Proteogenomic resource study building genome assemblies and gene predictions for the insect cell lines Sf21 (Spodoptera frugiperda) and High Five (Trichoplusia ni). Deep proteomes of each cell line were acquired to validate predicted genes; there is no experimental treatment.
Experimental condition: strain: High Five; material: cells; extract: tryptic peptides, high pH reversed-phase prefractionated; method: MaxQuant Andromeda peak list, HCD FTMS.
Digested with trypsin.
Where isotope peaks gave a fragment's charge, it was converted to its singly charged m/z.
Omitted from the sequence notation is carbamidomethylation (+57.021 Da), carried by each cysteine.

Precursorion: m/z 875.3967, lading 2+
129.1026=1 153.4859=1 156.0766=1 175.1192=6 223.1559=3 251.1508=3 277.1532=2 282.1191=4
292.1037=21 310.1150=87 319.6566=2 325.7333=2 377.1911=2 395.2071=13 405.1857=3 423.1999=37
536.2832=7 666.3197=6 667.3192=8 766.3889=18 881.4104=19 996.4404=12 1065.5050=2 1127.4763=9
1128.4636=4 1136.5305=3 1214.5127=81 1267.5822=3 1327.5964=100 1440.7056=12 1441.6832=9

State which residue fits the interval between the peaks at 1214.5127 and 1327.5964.
That is a gap of 113.0837, so it matches leucine or isoleucine (L/I) (residue mass 113.0841).

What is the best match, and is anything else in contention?
GDHIISMDDVYGGTNR
Certainty: secure

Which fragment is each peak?
1327.5964 -> y12, 310.1150 -> b3, 1214.5127 -> y11, 423.1999 -> b4, 292.1037 -> b3-H2O, 881.4104 -> y8, 766.3889 -> y7, 395.2071 -> a4, 996.4404 -> y9, 1127.4763 -> y10, 667.3192 -> y6, 536.2832 -> b5, 175.1192 -> y1, 282.1191 -> a3, 251.1508 -> int(HI), 223.1559 -> int(HI-CO), 405.1857 -> b4-H2O

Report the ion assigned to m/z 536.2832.
At m/z 536.2832 the ion is b5, which denotes the first 5 residues (GDHII), charge 1+.

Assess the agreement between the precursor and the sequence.
The expected m/z is 875.3967, making the error 0.0 ppm.

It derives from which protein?
cystathionine gamma-lyase (LOC113502164, A0A7E5WG34, Trichoplusia ni), residues 99 to 114.